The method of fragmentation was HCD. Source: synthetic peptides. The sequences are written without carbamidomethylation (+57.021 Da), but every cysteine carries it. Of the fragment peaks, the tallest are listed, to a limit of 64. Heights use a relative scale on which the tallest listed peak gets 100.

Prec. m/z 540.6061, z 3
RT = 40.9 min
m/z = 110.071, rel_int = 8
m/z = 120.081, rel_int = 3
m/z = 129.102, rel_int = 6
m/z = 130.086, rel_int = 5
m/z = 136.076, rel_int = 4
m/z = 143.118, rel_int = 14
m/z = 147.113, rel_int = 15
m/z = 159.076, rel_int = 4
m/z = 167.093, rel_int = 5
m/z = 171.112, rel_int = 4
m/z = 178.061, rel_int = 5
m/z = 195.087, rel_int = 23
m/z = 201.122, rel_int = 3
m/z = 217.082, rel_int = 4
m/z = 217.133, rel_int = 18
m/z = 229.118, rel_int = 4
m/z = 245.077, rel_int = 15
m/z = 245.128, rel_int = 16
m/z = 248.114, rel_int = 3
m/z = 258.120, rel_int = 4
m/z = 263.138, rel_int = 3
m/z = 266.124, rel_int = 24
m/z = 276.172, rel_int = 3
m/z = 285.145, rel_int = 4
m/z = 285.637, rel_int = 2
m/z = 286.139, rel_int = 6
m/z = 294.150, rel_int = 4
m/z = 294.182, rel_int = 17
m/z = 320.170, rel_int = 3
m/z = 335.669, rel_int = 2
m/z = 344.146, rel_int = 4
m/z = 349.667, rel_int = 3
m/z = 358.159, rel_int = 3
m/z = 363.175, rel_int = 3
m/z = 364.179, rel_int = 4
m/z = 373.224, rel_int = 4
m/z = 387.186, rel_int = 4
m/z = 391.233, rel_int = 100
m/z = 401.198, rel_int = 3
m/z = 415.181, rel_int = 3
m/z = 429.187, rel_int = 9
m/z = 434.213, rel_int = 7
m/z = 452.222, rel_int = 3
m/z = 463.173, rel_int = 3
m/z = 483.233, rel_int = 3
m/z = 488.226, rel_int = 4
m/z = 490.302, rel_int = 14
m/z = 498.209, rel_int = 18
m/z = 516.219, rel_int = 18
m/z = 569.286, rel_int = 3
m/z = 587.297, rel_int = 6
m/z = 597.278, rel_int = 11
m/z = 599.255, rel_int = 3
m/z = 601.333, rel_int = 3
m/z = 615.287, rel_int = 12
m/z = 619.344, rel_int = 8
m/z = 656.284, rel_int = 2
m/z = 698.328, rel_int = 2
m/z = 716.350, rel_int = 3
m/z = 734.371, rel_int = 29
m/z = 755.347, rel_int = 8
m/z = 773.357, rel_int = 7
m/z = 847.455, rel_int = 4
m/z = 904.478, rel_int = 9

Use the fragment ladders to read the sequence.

The neutral mass of the precursor (m/z 540.6061, 3+) is 1618.796 Da.

Here is the y series, read from the C-terminus and starting from water plus a proton (19.018):
y1 147.113: +128.095 = K
y2 294.182: +147.069 = F
y3 391.233: +97.051 = P
y4 490.302: +99.069 = V
y5 619.344: +129.042 = E
y6 734.371: +115.027 = D
y7 847.455: +113.084 = L/I
y8 904.478: +57.023 = G
Delta (MH+ - last y): 715.33 = a stretch that the mass alone does not identify

b series, reading in from the N-terminus, initial value a proton (1.007):
b2 195.087: +194.080 = tentatively G + H, order unknown
b3 266.124: +71.037 = A
b4 429.187: +163.063 = Y
b5 516.219: +87.032 = S
b6 615.287: +99.068 = V
b8 773.357: +158.070 = tentatively A + S, or G + T, order unknown

Joining the ladders at b 615.287 and y 904.478: 101.05 = T

That gives <gap 194.080>AYSVTGLDEVPFK; these steps do not settle the rest. L = Leu or Ile.

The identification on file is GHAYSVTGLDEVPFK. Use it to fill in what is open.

The gap of 194.080 is GH, calculated 194.080.
The peptide's calculated mass is 1618.799 Da.

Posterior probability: 99%
Peak annotations: imm(H) 110.07; imm(F) 120.08; y1-H2O 129.10; y1-NH3 130.09; imm(Y) 136.08; GL-CO internal 143.12; y1 147.11; TG internal 159.08; a2 167.09; GL internal 171.11; b2 195.09; VT internal 201.12; DE-CO internal 217.08; PF-CO internal 217.13; LD internal 229.12; DE internal 245.08; PF internal 245.13; b3-H2O 248.11; b3 266.12; y2-H2O 276.17; GLD internal 286.14; y2 294.18; DEV internal 344.15; b7-H2O^2 349.67; LDE internal 358.16; y3-H2O 373.22; b8^2 387.19; y3 391.23; GLDE internal 415.18; b4 429.19; a5 488.23; y4 490.30; b5-H2O 498.21; b5 516.22; a6 587.30; b6-H2O 597.28; y5-H2O 601.33; b6 615.29; y5 619.34; b7-H2O 698.33; y6 734.37; b8-H2O 755.35; b8 773.36; y7 847.46; y8 904.48